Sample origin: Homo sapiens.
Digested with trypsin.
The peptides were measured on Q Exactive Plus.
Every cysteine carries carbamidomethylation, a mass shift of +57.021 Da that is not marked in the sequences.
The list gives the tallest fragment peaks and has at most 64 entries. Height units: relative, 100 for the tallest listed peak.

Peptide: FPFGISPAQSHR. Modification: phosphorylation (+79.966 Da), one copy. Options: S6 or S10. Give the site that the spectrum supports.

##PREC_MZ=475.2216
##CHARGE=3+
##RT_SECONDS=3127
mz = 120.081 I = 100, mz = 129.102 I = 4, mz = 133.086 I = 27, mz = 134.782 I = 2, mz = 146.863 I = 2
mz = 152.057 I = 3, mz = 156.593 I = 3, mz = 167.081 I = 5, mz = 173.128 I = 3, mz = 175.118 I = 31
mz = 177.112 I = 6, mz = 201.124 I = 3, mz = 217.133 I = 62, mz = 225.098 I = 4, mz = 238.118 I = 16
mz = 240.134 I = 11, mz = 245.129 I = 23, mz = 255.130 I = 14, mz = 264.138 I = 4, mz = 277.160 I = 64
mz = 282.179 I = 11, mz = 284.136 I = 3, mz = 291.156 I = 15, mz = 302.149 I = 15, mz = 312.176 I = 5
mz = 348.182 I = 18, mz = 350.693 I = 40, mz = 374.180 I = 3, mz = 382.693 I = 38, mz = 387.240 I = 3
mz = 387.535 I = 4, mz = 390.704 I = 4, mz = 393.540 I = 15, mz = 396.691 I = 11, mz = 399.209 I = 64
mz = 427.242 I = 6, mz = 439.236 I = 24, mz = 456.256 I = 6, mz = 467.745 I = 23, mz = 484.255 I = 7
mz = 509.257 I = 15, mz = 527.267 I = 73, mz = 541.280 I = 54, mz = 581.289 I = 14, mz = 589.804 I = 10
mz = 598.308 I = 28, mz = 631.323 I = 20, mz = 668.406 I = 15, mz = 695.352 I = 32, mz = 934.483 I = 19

The modification is placed on S6, which gives FPFGIS[+79.9663]PAQSHR. The assignment to S6 agrees with y3 at 399.209, y4 at 527.267 and y6 at 695.352, while the assignment to S10 does not.

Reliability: 0.99
Fragment annotation:
immonium F: 120.081
y4: 527.267
y3: 399.209
a2: 217.133
y10-H3PO4++: 541.280
y7-H3PO4++: 382.693
y6: 695.352
y1: 175.118
y5: 598.308
y8-H3PO4++: 439.236
b2: 245.129
y9-H3PO4++: 467.745
b6-H3PO4: 631.323
y9-H3PO4: 934.483
y6++: 348.182
y4-H2O: 509.257
internal-PFG: 302.149
y4-H2O++: 255.130
y5-NH3: 581.289
y11-H3PO4++: 589.804
y2: 312.176
internal-SH: 225.098
y4++: 264.138
b3-H2O: 374.180
y2++: 156.593